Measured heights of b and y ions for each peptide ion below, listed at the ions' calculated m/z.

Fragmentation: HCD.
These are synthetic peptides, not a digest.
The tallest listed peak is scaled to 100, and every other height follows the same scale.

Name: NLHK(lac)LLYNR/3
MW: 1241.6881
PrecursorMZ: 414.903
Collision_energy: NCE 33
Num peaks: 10
175.119 40 y1
228.134 3 b2
283.158 2 y4 2+
289.162 27 y2
365.193 21 b3
452.225 100 y3
508.288 6 y7 2+
565.309 71 y4
678.393 36 y5
878.509 22 y6

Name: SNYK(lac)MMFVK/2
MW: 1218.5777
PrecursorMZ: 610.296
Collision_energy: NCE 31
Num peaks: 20
147.113 71 y1
202.082 100 b2
246.181 34 y2
283.134 1 b4 2+
328.169 2 y5 2+
365.146 16 b3
393.250 31 y3
428.227 6 y6 2+
509.759 13 y7 2+
524.290 28 y4
565.262 4 b4
566.780 1 y8 2+
655.331 67 y5
696.302 3 b5
827.343 4 b6
855.447 49 y6
974.411 1 b7
1018.510 36 y7
1073.479 1 b8
1132.553 1 y8

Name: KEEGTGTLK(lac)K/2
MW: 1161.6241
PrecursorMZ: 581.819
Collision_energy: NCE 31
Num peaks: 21
147.113 13 y1
258.145 19 b2
273.132 1 b5 2+
309.695 1 y5 2+
347.229 14 y2
352.167 1 b7 2+
360.219 1 y6 2+
387.187 2 b3
388.729 5 y7 2+
444.209 2 b4
453.251 8 y8 2+
517.772 1 y9 2+
545.257 1 b5
602.278 1 b6
618.382 19 y5
703.326 1 b7
719.430 11 y6
776.451 100 y7
816.410 2 b8
905.494 23 y8
1016.526 1 b9

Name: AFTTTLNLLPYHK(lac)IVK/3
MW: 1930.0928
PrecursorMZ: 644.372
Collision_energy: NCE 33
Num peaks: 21
147.113 9 y1
219.113 21 b2
246.181 5 y2
320.160 5 b3
359.265 1 y3
430.255 1 y6 2+
478.782 17 y7 2+
535.324 4 y8 2+
559.381 10 y4
648.887 2 y10 2+
696.440 13 y5
705.429 2 y11 2+
755.953 2 y12 2+
806.477 2 y13 2+
857.001 2 y14 2+
859.504 8 y6
956.556 100 y7
1069.641 21 y8
1182.724 6 y9
1296.767 9 y10
1409.851 2 y11

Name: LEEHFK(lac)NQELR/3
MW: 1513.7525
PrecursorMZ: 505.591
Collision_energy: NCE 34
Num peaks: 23
175.119 71 y1
209.126 1 y3 2+
243.134 34 b2
288.203 74 y2
372.177 2 b3
417.246 40 y3
430.235 1 y6 2+
485.735 3 b7 2+
503.769 3 y7 2+
509.235 14 b4
545.304 34 y4
572.299 49 y8 2+
614.286 6 b9 2+
636.820 6 y9 2+
656.304 13 b5
659.347 72 y5
701.341 21 y10 2+
856.420 11 b6
859.463 66 y6
970.463 6 b7
1006.532 100 y7
1098.521 2 b8
1143.591 9 y8

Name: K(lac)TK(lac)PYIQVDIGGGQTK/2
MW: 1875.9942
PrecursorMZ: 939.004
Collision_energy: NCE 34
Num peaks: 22
147.113 4 y1
248.160 8 y2
302.171 17 b2
376.219 2 y3
433.241 6 y4
490.262 13 y5
502.287 35 b3
547.283 39 y6
660.367 34 y7
688.364 5 y13 2+
762.403 4 b5
775.394 34 y8
788.422 8 y14 2+
874.463 26 y9
875.487 9 b6
1002.521 30 y10
1003.546 14 b7
1115.605 22 y11
1278.669 11 y12
1375.722 100 y13
1575.838 6 y14
1676.885 3 y15